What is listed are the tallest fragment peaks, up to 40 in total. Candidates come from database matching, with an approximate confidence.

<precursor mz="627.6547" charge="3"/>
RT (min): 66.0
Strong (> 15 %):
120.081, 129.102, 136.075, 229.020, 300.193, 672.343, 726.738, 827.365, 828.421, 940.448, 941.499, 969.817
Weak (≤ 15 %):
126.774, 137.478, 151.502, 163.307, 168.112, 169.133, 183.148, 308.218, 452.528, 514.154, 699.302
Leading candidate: KEDYYQILGVPRNASQ
Posterior probability: 0.90
Modifications: none | Elemental formula: C83H129N23O27 | Calculated mass: 1879.9428 Da | Explained intensity: 35% | Backbone bonds with an ion: 5 of 15 | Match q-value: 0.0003 | Protein match: DnaJ homolog subfamily A member 3, mitochondrial (DNAJA3, Q96EY1) | Residues: 91-106 | Species: Homo sapiens | Order not fixed by the main ion series: K1-Y5, G9-V10, P11-Q16
Annotation: Y immonium (136.075), y6 (672.343), b5 (699.302), b6 (827.365), y8 (828.421), b7 (940.448), y9 (941.499)

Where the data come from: The material is from Homo sapiens. Experimental condition: material: frontal cortex; clinical group: Alzheimer's disease. Protease for the digest: Lys-N. Fragment spectra were generated by HCD and measured on Orbitrap Eclipse.